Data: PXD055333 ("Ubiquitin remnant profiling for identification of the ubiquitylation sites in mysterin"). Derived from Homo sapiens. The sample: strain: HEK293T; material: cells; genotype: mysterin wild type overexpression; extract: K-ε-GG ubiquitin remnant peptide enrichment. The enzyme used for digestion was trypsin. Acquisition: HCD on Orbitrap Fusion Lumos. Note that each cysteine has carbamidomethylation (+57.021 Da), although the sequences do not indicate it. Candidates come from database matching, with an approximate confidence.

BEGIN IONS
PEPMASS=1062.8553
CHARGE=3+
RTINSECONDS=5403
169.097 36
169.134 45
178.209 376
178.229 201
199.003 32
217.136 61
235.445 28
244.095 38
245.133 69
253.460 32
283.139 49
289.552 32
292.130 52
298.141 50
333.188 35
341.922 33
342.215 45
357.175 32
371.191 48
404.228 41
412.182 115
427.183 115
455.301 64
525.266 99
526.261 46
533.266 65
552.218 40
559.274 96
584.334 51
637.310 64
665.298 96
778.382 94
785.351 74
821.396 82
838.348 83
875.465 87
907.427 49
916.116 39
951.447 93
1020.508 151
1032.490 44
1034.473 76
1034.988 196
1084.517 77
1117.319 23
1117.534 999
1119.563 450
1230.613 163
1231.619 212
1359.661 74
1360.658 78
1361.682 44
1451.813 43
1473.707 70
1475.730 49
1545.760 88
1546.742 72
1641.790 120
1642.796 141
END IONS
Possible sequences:
#1 LMYQELK[GG]VPAEEPANELPMNEIEAWK [very high]
Modified residues: a diglycine remnant of ubiquitin on K7
Chemical formula: C142H220N34O45S2
Monoisotopic mass: 3185.5413 Da
Mass error: +0.9 ppm
Share of listed intensity explained: 59%
Backbone bonds with an ion: 14 of 25
Source protein: 5'-3' exonuclease PLD3 (PLD3, Q8IV08)
Position in protein: 5-30
Residues the ladder does not order: L1-M2, Y3-E5, P9-E12, P18-I22, W25-K26
Fragment matches: 1117.534 [y9] | 1231.619 [y10 isotope] | 1230.613 [y10] | 1020.508 [b7] | 1642.796 [b13] | 1641.790 [y14] | 427.183 [PAEE internal] | 412.182 [EPAN internal] | 525.266 [PANEL internal] | 559.274 [y9++] | 665.298 [b5] | 778.382 [b6] | 1545.760 [b12] | 821.396 [y14++] | 1360.658 [y11 isotope] | 1034.473 [y18++] | 1359.661 [y11] | 1473.707 [y12] | 245.133 [b2] | 533.266 [y4] | 217.136 [a2] | 292.130 [YQ internal] | 584.334 [ELK[GG]V internal] | 298.141 [PAE internal] | 283.139 [PAN internal] | 371.191 [QEL internal] | 342.215 [K[GG]V internal] | 404.228 [y3] | 169.097 [PA internal] | 333.188 [y2] | 357.175 [NEL internal]